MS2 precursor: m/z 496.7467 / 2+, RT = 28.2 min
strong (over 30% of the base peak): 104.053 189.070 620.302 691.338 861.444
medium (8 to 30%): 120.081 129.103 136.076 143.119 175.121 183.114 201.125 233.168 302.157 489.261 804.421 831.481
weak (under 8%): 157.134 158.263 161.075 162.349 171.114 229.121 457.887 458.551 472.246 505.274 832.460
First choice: MGLAMQWR
ID confidence: 99%
Mods: none
Chemical formula: C43H69N13O10S2
Calculated monoisotopic mass: 991.4732 Da
Matched intensity: 74%
Source protein: SnoaL-like domain-containing protein (C3Y92_01525, A0A4P6HJK9)
Residues the ladder does not order: Q6-W7
Annotated peaks:
  104.053 immonium M
  143.119 int. GL-CO
  161.075 a2
  171.114 int. GL
  175.121 y1
  189.070 b2
  302.157 b3
  489.261 y3
  620.302 y4
  691.338 y5
  804.421 y6
  861.444 y7

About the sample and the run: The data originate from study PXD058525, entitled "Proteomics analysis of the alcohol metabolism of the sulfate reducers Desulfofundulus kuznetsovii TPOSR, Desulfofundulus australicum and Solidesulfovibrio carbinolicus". The proteins had been digested by trypsin. Spectra were recorded on Orbitrap Exploris 480 using HCD fragmentation.